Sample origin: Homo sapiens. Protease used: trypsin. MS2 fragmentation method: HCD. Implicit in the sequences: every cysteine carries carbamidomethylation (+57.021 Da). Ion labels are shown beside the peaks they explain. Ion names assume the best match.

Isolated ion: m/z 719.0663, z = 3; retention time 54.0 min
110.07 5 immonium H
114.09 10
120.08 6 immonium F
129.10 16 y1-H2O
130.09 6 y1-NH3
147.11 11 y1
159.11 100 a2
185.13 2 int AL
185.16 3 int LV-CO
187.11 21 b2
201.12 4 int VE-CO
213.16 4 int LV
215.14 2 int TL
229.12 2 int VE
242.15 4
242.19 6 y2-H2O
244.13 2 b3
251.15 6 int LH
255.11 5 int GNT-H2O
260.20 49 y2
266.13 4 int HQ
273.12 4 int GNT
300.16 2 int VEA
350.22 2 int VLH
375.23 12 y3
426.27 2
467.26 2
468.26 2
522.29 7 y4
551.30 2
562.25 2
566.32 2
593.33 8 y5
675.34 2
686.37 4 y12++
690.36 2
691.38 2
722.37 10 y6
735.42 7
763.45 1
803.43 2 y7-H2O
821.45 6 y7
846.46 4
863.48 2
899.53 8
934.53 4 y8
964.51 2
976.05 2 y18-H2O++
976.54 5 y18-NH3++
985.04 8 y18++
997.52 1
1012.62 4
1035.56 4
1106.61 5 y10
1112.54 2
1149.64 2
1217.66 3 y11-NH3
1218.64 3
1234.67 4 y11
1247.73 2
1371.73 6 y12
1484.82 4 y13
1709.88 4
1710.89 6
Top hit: SVGNTLVLHQTALVEAFN[Deamidated]LK (99%)
Modified residues: deamidation on N18
Precursor error: +4.0 ppm
Matched intensity: 81%